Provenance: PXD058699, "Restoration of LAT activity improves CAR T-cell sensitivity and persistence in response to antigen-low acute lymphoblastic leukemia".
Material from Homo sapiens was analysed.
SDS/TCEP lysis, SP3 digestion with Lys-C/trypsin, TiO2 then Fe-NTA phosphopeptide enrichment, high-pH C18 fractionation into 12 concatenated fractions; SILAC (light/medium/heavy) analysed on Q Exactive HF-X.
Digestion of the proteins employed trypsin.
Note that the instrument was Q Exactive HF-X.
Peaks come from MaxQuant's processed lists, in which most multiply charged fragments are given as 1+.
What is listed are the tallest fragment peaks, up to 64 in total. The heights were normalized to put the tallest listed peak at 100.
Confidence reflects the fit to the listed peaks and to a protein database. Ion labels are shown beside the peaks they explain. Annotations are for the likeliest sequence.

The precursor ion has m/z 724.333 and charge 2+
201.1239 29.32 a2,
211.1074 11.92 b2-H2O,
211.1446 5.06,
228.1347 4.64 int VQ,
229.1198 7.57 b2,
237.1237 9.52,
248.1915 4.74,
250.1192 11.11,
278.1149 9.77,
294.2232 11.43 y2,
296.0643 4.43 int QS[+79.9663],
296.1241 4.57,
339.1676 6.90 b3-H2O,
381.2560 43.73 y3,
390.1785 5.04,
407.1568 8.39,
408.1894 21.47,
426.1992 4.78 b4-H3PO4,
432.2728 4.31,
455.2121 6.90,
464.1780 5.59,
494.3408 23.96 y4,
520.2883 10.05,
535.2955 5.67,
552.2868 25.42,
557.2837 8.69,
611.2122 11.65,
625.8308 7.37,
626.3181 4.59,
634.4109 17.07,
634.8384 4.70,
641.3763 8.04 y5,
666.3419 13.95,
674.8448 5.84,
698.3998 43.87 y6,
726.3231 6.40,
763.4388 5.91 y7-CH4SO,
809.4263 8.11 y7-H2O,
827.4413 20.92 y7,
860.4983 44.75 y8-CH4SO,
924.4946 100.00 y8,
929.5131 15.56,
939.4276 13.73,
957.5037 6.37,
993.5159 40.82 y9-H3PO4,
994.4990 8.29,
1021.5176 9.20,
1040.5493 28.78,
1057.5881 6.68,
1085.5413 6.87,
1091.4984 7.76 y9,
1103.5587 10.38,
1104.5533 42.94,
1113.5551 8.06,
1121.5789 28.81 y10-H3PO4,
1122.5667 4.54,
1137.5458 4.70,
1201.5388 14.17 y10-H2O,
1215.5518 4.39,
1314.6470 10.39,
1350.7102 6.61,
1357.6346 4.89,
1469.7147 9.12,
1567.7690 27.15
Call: EVQS[+79.9663]PEGM[+15.9949]ISLR[+6.0201] (near certain, 99%)
Elemental formula: C50[13C]6H97N16O24PS
Share of listed intensity explained: 51%
Cleavages seen: 9 of 11
Organism: Homo sapiens
Neutral mass: 1446.651 Da